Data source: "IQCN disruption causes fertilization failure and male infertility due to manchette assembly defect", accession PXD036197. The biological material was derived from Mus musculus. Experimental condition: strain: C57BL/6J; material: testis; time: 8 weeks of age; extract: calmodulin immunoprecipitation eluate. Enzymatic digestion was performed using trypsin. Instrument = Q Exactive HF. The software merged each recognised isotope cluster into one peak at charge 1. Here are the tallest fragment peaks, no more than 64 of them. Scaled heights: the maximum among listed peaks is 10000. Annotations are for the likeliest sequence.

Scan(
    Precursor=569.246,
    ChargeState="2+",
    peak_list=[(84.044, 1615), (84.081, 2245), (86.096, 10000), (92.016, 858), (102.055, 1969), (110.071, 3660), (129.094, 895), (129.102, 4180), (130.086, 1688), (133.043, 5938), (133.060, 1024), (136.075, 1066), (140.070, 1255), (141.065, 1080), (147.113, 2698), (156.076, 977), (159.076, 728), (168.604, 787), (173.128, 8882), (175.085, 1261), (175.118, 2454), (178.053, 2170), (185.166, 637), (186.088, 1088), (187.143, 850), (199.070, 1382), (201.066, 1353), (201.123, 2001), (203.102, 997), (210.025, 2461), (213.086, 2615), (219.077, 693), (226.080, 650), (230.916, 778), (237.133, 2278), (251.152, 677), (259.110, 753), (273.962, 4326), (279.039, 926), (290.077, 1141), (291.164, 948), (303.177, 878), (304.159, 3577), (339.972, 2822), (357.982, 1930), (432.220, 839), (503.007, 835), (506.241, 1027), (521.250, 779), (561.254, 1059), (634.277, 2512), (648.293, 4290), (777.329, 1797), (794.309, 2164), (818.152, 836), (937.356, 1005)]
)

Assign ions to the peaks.
y1 +R = 175.118; y2 +Q = 303.177; y3 +E = 432.220; y4 +E = 561.254; y5 +S = 648.293; y6 +E = 777.329; y7 +C[+57.0215] = 937.356; b2 +SL = 201.123; a2 = 173.128; immonium E-H2O = 84.044; immonium L/I = 86.096; immonium E = 102.055; immonium C(cam) = 133.043

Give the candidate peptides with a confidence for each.
SLC[+57.0215]ESEEQR (prob. 99%)

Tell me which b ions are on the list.
b2.

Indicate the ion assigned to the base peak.
m/z 86.096 is immonium L/I: the immonium ion of leucine or isoleucine.

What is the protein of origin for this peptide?
B box and SPRY domain-containing protein (Bspry, Q80YW5), residues 167 to 175.

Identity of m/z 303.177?
The ion observed at m/z 303.177 is y2. It represents the last 2 residues (QR), charge 1+.